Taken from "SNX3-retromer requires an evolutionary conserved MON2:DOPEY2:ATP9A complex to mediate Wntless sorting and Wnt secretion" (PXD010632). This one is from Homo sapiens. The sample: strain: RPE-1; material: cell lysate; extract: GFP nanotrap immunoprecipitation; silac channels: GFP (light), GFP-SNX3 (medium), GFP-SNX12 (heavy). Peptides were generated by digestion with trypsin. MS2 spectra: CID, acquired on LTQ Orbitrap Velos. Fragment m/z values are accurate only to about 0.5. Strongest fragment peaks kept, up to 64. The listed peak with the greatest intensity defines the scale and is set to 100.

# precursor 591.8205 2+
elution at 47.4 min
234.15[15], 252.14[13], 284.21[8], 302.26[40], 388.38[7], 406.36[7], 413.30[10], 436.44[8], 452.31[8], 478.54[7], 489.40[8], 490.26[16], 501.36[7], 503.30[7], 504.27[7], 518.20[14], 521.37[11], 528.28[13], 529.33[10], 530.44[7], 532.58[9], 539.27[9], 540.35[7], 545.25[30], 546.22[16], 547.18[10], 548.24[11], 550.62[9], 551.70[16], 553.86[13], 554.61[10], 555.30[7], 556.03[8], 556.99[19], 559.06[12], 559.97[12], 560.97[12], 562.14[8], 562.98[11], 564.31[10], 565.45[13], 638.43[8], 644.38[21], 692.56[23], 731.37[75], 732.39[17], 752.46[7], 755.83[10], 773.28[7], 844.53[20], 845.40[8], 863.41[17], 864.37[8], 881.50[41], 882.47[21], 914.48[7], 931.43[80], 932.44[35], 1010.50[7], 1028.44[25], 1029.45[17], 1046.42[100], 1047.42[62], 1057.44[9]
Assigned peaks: [(302.26, "y2 +FK[Label:13C(6)15N(2)]"), (545.25, "y4 +NE"), (644.38, "y5 +V"), (731.37, "y6 +S"), (844.53, "y7 +L"), (931.43, "y8 +S"), (1046.42, "y9 +D"), (252.14, "b2 +K[Label:13C(6)15N(2)]D"), (452.31, "b4 +SL"), (539.27, "b5 +S"), (638.43, "b6 +V"), (752.46, "b7 +N"), (881.50, "b8 +E"), (1028.44, "b9 +F"), (284.21, "y2-H2O"), (413.30, "y3-H2O"), (528.28, "y4-NH3"), (914.48, "y8-NH3"), (234.15, "b2-H2O"), (521.37, "b5-H2O"), (863.41, "b8-H2O"), (1010.50, "b9-H2O"), (732.39, "y6 M+1"), (845.40, "y7 M+1"), (882.47, "b8 M+1"), (932.44, "y8 M+1"), (1029.45, "b9 M+1"), (1047.42, "y9 M+1")]
Ranked matches: {"K[Label:13C(6)15N(2)]DSLSVNEFK[Label:13C(6)15N(2)]": 0.99}
PTMs: a heavy SILAC label on K1 and a heavy SILAC label on K10
Molecular formula: C39[13C]12H83N9[15N]4O18
Precursor error: +0.1 ppm
From protein: Protein S100-A13 (S100A13, Q99584)
Location: 30-39
Measured neutral mass: 1181.626 Da
Stretches of unproven order: none